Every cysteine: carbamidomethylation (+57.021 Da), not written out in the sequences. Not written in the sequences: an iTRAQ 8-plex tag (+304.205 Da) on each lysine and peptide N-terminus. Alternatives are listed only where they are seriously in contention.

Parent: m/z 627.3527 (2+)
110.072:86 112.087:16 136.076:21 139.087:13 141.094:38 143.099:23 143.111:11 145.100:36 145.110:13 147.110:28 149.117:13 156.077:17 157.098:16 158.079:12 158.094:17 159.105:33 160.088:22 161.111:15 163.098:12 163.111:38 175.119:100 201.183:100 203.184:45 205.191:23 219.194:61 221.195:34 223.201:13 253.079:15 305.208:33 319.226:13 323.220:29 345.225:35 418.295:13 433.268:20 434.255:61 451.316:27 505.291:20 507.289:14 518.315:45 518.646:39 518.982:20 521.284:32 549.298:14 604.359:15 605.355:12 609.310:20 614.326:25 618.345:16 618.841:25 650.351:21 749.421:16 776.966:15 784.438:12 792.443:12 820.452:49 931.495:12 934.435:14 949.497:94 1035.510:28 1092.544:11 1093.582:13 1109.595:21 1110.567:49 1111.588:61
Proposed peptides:
1. EAVTSISSR (prob. 99%)
PTMs: only the fixed ones
Chemical formula: C45[13C]7H92N15[15N]O19
Calculated monoisotopic mass: 1252.6930 Da
Precursor mass error: -1.7 ppm
Bond coverage: 6 of 8
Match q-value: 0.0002
Protein match: Fibrinogen C-terminal domain-containing protein (C7M84_022588, A0A423U6A3)
Location: 330-338
Protein's organism: Penaeus vannamei
Fragment assignments: y1+ = 175.119 | y5+ = 549.298 | y6+ = 650.351 | y7+ = 749.421 | y8+ = 820.452 | b1+ = 434.255 | b2+ = 505.291 | b3+ = 604.359 | b5+ = 792.443 | y1-NH3+ = 158.094 | p-H2O++ = 618.345 | p-NH3++ = 618.841 | imm(R-NH3) = 112.087

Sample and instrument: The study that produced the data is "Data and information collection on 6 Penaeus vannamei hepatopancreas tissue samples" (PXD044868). Sample organism: Penaeus vannamei. Recorded for this sample: material: hepatopancreas; treatment: white spot syndrome virus infection; time: 12 h post infection. enzyme=trypsin. Instrument | Q Exactive HF.